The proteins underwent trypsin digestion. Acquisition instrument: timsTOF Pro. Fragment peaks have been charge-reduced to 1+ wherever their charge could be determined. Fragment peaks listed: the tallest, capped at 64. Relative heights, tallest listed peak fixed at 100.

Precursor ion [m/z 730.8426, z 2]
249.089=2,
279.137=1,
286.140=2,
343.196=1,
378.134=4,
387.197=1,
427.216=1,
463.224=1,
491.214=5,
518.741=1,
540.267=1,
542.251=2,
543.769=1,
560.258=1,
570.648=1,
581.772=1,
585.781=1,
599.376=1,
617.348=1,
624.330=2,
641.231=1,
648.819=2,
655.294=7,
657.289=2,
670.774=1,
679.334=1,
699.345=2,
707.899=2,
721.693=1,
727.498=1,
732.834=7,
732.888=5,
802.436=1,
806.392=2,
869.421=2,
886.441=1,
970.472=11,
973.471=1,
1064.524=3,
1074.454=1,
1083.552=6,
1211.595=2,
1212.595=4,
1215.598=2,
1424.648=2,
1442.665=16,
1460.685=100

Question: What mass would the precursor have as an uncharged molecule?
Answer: Mass (neutral) 1459.671 Da, computed as (m/z − 1.00728) × 2.

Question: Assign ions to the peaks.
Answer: b2 at 249.089, b3 at 378.134, b4-CH4SO at 427.216, a4 at 463.224, b4 at 491.214, y10-NH3^2 at 648.819, y5 at 655.294, b6 at 806.392, y6 at 869.421, y7 at 970.472, y8 at 1083.552, y9 at 1212.595, parent at 1460.685

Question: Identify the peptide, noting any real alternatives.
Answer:
- M[+15.9949]TEITK[+86.0368]NFC[+57.0215]SK (0.90)

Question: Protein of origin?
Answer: Ectonucleoside triphosphate diphosphohydrolase 1 (Entpd1, P55772), residues 383 to 393.

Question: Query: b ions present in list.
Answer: b2, b3, b4 and b6.

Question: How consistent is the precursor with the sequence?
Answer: The deviation from the calculated m/z of 730.8416 is +1.3 ppm.